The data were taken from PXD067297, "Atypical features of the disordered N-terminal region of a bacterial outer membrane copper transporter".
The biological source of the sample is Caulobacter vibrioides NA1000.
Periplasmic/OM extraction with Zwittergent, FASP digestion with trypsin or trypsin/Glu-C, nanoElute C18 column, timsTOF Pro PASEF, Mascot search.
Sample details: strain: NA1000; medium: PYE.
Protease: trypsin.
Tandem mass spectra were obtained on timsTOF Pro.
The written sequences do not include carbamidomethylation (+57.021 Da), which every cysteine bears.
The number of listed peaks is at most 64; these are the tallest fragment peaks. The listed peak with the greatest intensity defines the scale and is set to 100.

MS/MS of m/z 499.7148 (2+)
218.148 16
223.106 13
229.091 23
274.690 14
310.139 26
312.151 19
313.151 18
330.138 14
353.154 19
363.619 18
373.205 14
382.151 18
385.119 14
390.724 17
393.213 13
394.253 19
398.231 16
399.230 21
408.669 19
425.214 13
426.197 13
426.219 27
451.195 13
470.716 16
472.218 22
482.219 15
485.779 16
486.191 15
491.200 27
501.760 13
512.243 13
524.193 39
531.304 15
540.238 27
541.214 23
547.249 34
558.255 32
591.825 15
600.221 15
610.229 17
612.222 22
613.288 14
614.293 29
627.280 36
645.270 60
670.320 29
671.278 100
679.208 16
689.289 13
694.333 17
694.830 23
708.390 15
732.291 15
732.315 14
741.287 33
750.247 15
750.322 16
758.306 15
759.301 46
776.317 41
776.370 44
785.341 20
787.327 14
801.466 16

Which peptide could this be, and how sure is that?
NNTLDMSFG, fairly high

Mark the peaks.
223.106 y2
229.091 b2
310.139 y3
330.138 b3
425.214 b4-H2O
426.197 b4-NH3
491.200 parent-NH3^2
540.238 b5-H2O
541.214 b5-NH3
558.255 b5
671.278 b6-H2O
689.289 b6
758.306 b7-H2O
759.301 b7-NH3
776.317 b7

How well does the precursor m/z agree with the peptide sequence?
Using the theoretical m/z of 499.7160, one obtains an error of -2.5 ppm.

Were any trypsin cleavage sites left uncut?
No.